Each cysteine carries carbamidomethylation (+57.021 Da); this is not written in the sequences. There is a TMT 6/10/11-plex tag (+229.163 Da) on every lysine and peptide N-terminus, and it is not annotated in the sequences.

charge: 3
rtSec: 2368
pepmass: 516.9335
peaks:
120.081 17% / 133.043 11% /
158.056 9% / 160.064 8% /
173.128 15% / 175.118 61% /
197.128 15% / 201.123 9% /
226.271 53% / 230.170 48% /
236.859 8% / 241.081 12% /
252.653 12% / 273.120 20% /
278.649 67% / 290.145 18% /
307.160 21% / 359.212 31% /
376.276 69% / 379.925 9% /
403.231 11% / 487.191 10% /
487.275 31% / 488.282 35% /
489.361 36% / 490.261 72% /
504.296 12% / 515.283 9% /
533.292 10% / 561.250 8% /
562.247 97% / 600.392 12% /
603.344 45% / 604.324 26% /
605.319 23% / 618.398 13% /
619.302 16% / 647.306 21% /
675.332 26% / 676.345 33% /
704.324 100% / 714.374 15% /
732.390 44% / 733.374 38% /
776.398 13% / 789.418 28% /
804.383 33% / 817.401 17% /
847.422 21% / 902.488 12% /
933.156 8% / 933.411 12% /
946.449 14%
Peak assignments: 175.118 [y1 +R], 290.145 [y2 +D], 403.231 [y3 +I], 490.261 [y4 +S], 603.344 [y5 +L], 732.390 [y6 +E], 902.488 [y8 +GL], 359.212 [b1 +E], 487.275 [b2 +Q], 647.306 [b3 +C], 704.324 [b4 +G], 817.401 [b5 +L], 946.449 [b6 +E], 273.120 [y2-17], 714.374 [y6-18], 619.302 [a3], 133.043 [imm C(cam)], 230.170 [tag ion]
Best match: EQCGLELSIDR
How sure: almost certain
Modified residues: only the fixed ones | Elemental formula: C61[13C]4H110N17[15N]O23S | Calculated mass: 1547.7816 Da | Precursor mass error: -1.9 ppm | Intensity explained: 41% | Protein's organism: Homo sapiens | Measured neutral mass: 1547.779 Da | Order taken from the database: none

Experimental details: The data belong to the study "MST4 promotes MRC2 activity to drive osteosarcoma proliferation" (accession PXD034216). The sample comes from Homo sapiens. Peptides were produced with trypsin as the protease. How were the spectra acquired? On Orbitrap Fusion, using HCD.